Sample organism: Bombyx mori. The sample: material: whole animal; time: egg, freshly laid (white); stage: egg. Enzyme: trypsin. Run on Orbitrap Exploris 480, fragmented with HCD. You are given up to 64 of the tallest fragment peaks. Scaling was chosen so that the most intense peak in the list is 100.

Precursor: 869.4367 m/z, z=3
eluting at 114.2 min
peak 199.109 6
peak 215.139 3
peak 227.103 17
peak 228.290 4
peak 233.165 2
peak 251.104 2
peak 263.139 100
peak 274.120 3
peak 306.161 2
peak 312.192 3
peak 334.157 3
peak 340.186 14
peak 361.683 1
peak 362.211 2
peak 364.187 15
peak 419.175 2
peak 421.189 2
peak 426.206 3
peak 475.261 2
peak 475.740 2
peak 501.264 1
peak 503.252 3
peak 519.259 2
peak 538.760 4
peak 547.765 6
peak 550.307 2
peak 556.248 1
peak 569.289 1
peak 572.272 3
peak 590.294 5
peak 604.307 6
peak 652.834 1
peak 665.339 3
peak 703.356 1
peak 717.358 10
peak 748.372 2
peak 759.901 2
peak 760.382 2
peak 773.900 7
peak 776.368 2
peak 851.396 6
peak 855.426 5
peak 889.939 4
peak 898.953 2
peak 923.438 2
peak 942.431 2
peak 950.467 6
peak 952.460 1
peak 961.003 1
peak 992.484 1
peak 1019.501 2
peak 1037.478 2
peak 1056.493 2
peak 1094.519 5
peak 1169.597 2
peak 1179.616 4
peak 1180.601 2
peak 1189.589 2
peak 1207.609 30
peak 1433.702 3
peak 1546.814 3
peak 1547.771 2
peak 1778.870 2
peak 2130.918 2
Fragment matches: {"int. TP": 199.109, "int. IT": 215.139, "int. PE": 227.103, "int. YS": 251.104, "y2": 263.139, "int. SW": 274.120, "int. WF-28": 306.161, "int. ITP": 312.192, "int. WF": 334.157, "int. LPE": 340.186, "b7^2": 361.683, "y3": 364.187, "int. SWF": 421.189, "b8^2": 426.206, "b9^2": 475.740, "int. PEIY": 503.252, "b10^2": 519.259, "b11-18^2": 538.760, "b11^2": 547.765, "b5": 550.307, "b12^2": 604.307, "b13^2": 652.834, "b6": 665.339, "b14^2": 717.358, "b15^2": 773.900, "int. PEIYSW": 776.368, "b8": 851.396, "b16^2": 855.426, "b17-18^2": 889.939, "b17^2": 898.953, "b9": 950.467, "b10-18": 1019.501, "b19-18^2": 1056.493, "b11": 1094.519, "a12": 1179.616, "b12-18": 1189.589, "b12": 1207.609, "b14": 1433.702, "b15": 1546.814, "b17-18": 1778.870}
Peptide matches:
* K[Carbamidomethyl]AVGHDGEVSGLPEIYSWFITPF 30%
* [Carbamidomethyl]-KAVGHDGEVSGLPEIYSWFITPF 20%
* KAVGH[Carbamidomethyl]DGEVSGLPEIYSWFITPF 20%
* another sequence or form 30%
The peaks do not settle the modification site.
Neutral mass: 2605.288 Da